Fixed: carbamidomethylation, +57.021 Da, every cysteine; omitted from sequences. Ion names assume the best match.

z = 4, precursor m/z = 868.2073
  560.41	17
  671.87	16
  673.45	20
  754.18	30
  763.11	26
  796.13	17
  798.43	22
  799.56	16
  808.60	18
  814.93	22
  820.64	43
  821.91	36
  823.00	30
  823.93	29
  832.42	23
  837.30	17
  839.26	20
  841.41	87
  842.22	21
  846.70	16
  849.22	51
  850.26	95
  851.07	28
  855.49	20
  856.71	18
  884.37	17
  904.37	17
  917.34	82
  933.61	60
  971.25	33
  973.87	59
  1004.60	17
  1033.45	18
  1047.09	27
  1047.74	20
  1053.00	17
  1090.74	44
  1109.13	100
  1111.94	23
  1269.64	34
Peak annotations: 560.41 = y5; 673.45 = y6; 820.64 = y7; 933.61 = y8; 917.34 = y16^2+; 973.87 = y17^2+; 1111.94 = y19^2+; 832.42 = y22^3+; 1090.74 = b10; 763.11 = b14^2+; 846.70 = b23^3+; 884.37 = b24^3+; 971.25 = b26^3+; 1047.09 = y18^2+ or y28-18^3+
Proposed sequence: VTIASNDKFNASEFLTSFDALHQLFIVSQVK
Confidence in the match: 0.90
Chemical formula: C159H245N39O48
Error: +2.1 ppm
Explained intensity: 38%
Backbone bonds with an ion: 9 of 30
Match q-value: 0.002
Measured neutral mass: 3468.800 Da

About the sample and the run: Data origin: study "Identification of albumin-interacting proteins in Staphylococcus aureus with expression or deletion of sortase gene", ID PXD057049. Origin (species): Staphylococcus aureus. Sample details: genotype: wild type; treatment: albumin bait; extract: albumin pull-down. Proteins were subjected to digestion with trypsin. Acquired on LTQ Orbitrap Elite with CID. Fragments were measured at unit resolution, so match them within 0.5 m/z.